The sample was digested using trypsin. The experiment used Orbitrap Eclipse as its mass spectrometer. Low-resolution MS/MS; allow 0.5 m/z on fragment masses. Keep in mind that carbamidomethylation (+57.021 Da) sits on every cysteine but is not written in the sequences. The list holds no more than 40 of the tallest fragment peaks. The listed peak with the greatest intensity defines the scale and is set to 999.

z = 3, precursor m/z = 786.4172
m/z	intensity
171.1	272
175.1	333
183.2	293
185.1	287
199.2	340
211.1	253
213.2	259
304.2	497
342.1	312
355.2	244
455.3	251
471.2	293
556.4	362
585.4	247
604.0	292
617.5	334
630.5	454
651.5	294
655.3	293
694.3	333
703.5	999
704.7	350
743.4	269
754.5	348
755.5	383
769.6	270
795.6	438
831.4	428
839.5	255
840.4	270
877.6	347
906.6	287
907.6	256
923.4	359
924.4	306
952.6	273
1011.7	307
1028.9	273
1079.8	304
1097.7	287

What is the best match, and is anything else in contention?
1. LPDEELAALPLALSAVHTPDER, 99%

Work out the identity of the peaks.
175.1 [y1] | 183.2 [a2] | 211.1 [b2] | 304.2 [y2] | 455.3 [b4] | 617.5 [y5 or b12 2+] | 655.3 [y12 2+] | 703.5 [y13 2+] | 754.5 [y6] | 795.6 [y15 2+] | 831.4 [y16 2+] | 839.5 [b8] | 906.6 [y8-H2O] | 952.6 [b9] | 1011.7 [y9]

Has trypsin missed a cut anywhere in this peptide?
The peptide contains none.